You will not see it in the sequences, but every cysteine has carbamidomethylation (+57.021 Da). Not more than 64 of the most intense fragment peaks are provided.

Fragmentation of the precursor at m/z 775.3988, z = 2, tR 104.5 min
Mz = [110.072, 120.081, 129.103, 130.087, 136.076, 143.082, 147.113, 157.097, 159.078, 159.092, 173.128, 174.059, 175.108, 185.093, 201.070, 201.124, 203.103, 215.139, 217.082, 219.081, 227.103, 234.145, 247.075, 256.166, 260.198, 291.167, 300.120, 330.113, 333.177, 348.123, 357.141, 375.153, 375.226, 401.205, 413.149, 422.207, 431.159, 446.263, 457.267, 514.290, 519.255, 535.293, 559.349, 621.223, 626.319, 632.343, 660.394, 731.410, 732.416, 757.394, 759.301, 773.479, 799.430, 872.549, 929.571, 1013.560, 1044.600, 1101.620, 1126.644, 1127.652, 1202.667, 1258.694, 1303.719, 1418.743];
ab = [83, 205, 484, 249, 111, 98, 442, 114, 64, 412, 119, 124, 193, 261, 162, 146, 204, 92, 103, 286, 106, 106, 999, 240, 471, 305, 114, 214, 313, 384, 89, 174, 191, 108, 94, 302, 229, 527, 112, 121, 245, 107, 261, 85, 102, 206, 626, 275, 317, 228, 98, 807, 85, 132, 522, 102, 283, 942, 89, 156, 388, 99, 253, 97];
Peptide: MDTTGDGVITIADLK
Posterior probability: 0.99
PTMs: none
Chemical formula: C65H112N16O25S
Theoretical neutral mass: 1548.7705 Da
Precursor mass error: +8.1 ppm
Matched intensity: 66%
Cleavages seen: 14 of 14
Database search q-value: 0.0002
Neutral mass: 1548.783 Da
Order not fixed by the main ion series: none
Marked peaks: {"129.10": "y1-H2O", "130.09": "y1-NH3", "147.11": "y1", "157.10": "internal-GV", "159.08": "internal-TG", "175.11": "internal-TT-CO", "185.09": "internal-TT-H2O", "203.10": "internal-TT", "215.14": "internal-IT", "217.08": "internal-DT", "219.08": "a2", "247.08": "b2", "260.20": "y2", "330.11": "b3-H2O", "348.12": "b3", "375.15": "internal-DTTG", "375.23": "y3", "401.21": "internal-TIAD", "431.16": "b4-H2O", "446.26": "y4", "514.29": "y10-NH3 2+", "559.35": "y5", "621.22": "b6", "660.39": "y6", "759.30": "b8-H2O", "773.48": "y7", "872.55": "y8", "929.57": "y9", "1044.60": "y10", "1101.62": "y11", "1202.67": "y12", "1303.72": "y13", "1418.74": "y14"}
Probably mixed in: TVLDRVDTIIMGSK (2+, m/z 774.43): b2 201.12, y2 234.15, y3 291.17, y4 422.21, y5 535.29, b7 799.43, b9 1013.56, b10 1126.64

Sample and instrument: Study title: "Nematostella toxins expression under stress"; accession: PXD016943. The material is from Nematostella vectensis. Recorded for this sample: material: whole polyps (3 females pooled); strain: North Carolina population; treatment: control (20 °C, normal conditions). Proteolytic enzyme: trypsin. Note that the data were acquired on Q Exactive with HCD fragmentation.